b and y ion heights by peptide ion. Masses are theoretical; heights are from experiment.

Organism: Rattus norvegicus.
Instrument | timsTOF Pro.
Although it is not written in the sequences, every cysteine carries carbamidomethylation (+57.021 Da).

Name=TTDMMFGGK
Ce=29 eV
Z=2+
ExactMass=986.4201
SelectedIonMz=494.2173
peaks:
261.16 / 35 y3
318.13 / 40 b3
408.22 / 100 y4
449.17 / 49 b4
539.26 / 32 y5
670.31 / 87 y6
785.33 / 82 y7
886.38 / 57 y8
//

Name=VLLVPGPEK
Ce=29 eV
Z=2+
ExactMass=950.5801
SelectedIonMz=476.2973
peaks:
326.24 / 12 b3
373.21 / 77 y3
425.31 / 59 b4
430.23 / 74 y4
527.28 / 87 y5
626.35 / 40 y6
739.43 / 100 y7
852.52 / 29 y8
//

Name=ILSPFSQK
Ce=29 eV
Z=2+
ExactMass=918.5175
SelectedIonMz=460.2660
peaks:
275.17 / 54 y2
362.20 / 65 y3
509.27 / 8 y4
606.32 / 100 y5
645.36 / 56 b6
693.36 / 83 y6
806.44 / 80 y7
//

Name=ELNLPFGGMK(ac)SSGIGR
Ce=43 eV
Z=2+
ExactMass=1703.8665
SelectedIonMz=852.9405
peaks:
232.14 / 9 y2
243.13 / 45 b2
357.18 / 100 b3
402.25 / 19 y4
470.26 / 54 b4
489.28 / 23 y5
567.31 / 27 b5
576.31 / 25 y6
714.38 / 25 b6
746.42 / 31 y7
771.40 / 18 b7
828.43 / 7 b8
877.46 / 20 y8
934.48 / 17 y9
959.47 / 24 b9
991.50 / 28 y10
1129.57 / 19 b10
1138.57 / 13 y11
1235.62 / 30 y12
1348.70 / 13 y13
1462.75 / 4 y14
1473.74 / 20 b14
//

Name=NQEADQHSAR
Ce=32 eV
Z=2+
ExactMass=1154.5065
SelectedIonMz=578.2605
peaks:
243.11 / 73 b2
333.19 / 79 y3
372.15 / 100 b3
558.22 / 63 b5
598.31 / 64 y5
686.27 / 73 b6
784.37 / 43 y7
823.33 / 43 b7
913.41 / 47 y8
//

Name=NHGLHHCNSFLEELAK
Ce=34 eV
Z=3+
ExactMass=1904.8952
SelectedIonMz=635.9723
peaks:
252.11 / 68 b2
309.13 / 39 b3
331.23 / 39 y3
422.21 / 23 b4
428.69 / 70 b7^2
460.28 / 64 y4
485.71 / 36 b8^2
529.22 / 73 b9^2
559.27 / 50 b5
589.32 / 34 y5
602.76 / 31 b10^2
605.79 / 42 y10^2
659.30 / 45 b11^2
674.32 / 64 y11^2
702.40 / 34 y6
723.82 / 42 b12^2
742.85 / 75 y12^2
788.34 / 55 b13^2
827.90 / 100 y14^2
844.88 / 72 b14^2
849.47 / 50 y7
896.43 / 48 y15^2
936.50 / 17 y8
1210.58 / 19 y10
//

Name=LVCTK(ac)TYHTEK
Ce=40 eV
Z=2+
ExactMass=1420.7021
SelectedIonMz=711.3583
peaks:
213.16 / 100 b2
276.16 / 72 y2
373.19 / 80 b3
377.20 / 61 y3
514.26 / 58 y4
644.34 / 47 b5
677.33 / 100 y5
778.37 / 72 y6
948.48 / 44 y7
1045.51 / 9 b8
1049.53 / 53 y8
1209.56 / 75 y9
1275.60 / 7 b10
1308.63 / 31 y10
//

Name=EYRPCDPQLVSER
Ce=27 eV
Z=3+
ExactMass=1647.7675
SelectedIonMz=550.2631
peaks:
391.19 / 44 y3
414.73 / 67 y7^2
449.21 / 47 b3
459.69 / 43 b7^2
472.25 / 23 y8^2
490.26 / 100 y4
523.72 / 87 b8^2
580.26 / 22 b9^2
603.35 / 61 y5
678.84 / 12 y11^2
706.30 / 32 b5
731.40 / 9 y6
760.37 / 41 y12^2
821.32 / 87 b6
828.46 / 39 y7
918.38 / 19 b7
943.48 / 16 y8
1046.44 / 46 b8
1159.52 / 10 b9
//